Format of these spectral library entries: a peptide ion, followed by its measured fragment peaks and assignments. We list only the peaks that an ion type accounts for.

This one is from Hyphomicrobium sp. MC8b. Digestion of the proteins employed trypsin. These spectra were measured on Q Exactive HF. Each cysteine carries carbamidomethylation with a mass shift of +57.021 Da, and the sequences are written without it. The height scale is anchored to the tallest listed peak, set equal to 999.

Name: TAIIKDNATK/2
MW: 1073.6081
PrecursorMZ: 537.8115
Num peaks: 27
84.081 286 imm K-NH3
86.097 999 imm L/I
129.102 440 y1-H2O
130.086 132 y1-NH3
145.097 706 a2
147.113 193 y1
157.132 82 internal AI-CO
173.092 597 b2
185.129 50 internal AI
230.077 36 internal DN
230.151 46 y2-H2O
242.185 37 internal IK
248.160 104 y2
286.176 268 b3
319.200 48 y3
395.225 35 y7(2+)
429.209 34 internal KDNA
433.241 111 y4
451.768 34 y8(2+)
530.258 47 y5-H2O
548.267 234 y5
659.341 38 y6-NH3
676.362 392 y6
771.438 38 y7-H2O
772.418 34 y7-NH3
789.455 315 y7
902.527 63 y8
Probability: 99%

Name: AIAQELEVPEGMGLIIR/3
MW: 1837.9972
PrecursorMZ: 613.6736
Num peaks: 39
157.133 344 a2
158.093 57 y1-NH3
169.134 52 internal VP-CO
175.119 290 y1
185.129 190 b2
197.128 101 internal VP
199.108 347 internal PE-CO
200.102 182 internal AQ
215.139 52 internal EL-CO
225.124 55 internal EL-H2O
227.103 292 internal PE
227.176 29 internal LI
243.133 150 internal EL
258.108 115 internal QE
271.176 67 y2-NH3
284.197 48 internal GLI
288.204 93 y2
329.144 175 internal AQE
354.165 112 internal ELE-H2O
359.176 29 internal GMGL
371.193 95 internal QEL
372.176 66 internal ELE
401.287 137 y3
442.227 86 internal IAQE
484.277 57 y9-H2O(2+)
493.276 143 y9(2+)
513.266 111 b5
514.370 76 y4
571.392 561 y5
626.351 51 b6
702.433 141 y6
755.394 71 b7
759.454 999 y7
870.487 116 y8-H2O
888.497 595 y8
967.538 45 y9-H2O
968.530 47 y9-NH3
985.550 774 y9
1084.613 66 y10
Probability: 99%

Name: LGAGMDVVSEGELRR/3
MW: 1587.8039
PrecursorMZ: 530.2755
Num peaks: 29
112.087 128 imm R-NH3
129.066 166 internal GA
143.118 349 a2
158.092 49 y1-NH3
161.074 56 internal GM-CO
171.113 779 b2
175.119 999 y1
186.087 164 internal GAG
187.107 189 internal VS
189.068 103 internal GM
215.102 110 internal DV
247.074 107 internal MD
304.097 307 internal GMD
315.687 134 y5(2+)
375.132 116 internal AGMD
423.725 147 y7(2+)
473.259 163 y8(2+)
522.793 499 y9(2+)
580.305 168 y10(2+)
613.343 114 y5-NH3
630.364 119 y5
674.338 256 y12(2+)
709.857 63 y13(2+)
738.366 524 y14(2+)
829.414 315 y7-NH3
846.447 59 y7
928.484 252 y8-NH3
945.504 55 y8
1142.579 51 y10-NH3
Probability: 99%

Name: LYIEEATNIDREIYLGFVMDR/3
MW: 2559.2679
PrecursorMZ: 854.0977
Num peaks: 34
215.139 137 internal IE-CO
243.133 139 internal IE
249.159 999 a2
273.118 70 y2-NH3
277.154 580 b2
304.166 62 internal GFV
334.176 70 internal YLG
372.176 57 internal IEE
390.238 51 b3
404.159 56 y3-NH3
421.186 69 y3
520.256 79 y4
667.323 78 y5
699.861 265 y11(2+)
724.345 398 y6
757.372 57 y12(2+)
837.426 210 y7
921.463 117 y15(2+)
956.986 252 y16(2+)
1000.493 257 y8
1012.996 58 y17-NH3(2+)
1021.503 221 y17(2+)
1077.025 86 y18-H2O(2+)
1077.521 128 y18-NH3(2+)
1086.022 392 y18(2+)
1113.568 89 y9
1133.556 51 y19-H2O(2+)
1142.566 420 y19(2+)
1224.088 63 y20(2+)
1224.601 118 y10-H2O
1242.619 101 y10
1447.706 117 b12
1496.717 68 y12-NH3
1560.787 46 b13
Probability: 99%

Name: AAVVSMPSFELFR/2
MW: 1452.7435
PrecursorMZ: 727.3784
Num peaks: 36
104.053 60 imm M
115.087 74 a2
120.081 45 imm F
143.081 193 b2
143.117 49 internal AV-CO
157.097 19 internal PS-CO
158.092 19 y1-NH3
171.113 99 internal AV
171.149 83 internal VV-CO
175.119 153 y1
185.091 43 internal PS
187.108 37 internal VS
199.143 37 internal VV
242.150 513 b3
268.164 52 internal VVS-H2O
277.117 15 internal FE
286.175 44 internal VVS
305.160 22 y2-NH3
313.223 22 a4
314.149 53 internal PSF-H2O
322.185 41 y2
332.158 22 internal PSF
341.217 18 b4
390.202 23 internal FEL
418.243 20 y3-NH3
435.272 119 y3
461.202 135 internal PSFE
564.307 23 y4
574.288 68 internal PSFEL
711.381 43 y5
877.457 48 y7-H2O
878.447 60 y7-NH3
895.467 999 y7
1026.509 179 y8
1113.537 579 y9
1212.607 193 y10
Probability: 99%

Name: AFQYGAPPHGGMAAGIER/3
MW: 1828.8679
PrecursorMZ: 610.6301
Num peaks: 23
136.075 162 imm Y
175.119 213 y1
191.117 639 a2
195.088 39 internal HG
219.114 210 b2
221.091 156 internal YG
235.118 185 internal PH
276.133 67 internal FQ
292.128 71 internal QY
347.170 63 b3
499.746 660 y10(2+)
504.736 340 b10-H2O(2+)
539.265 70 y11-H2O(2+)
545.303 50 y5
548.272 71 y11(2+)
596.797 788 y12(2+)
616.335 175 y6
747.389 46 y7
804.404 214 y8
861.424 999 y9
998.483 335 y10
1095.534 545 y11
1192.586 137 y12
Probability: 99%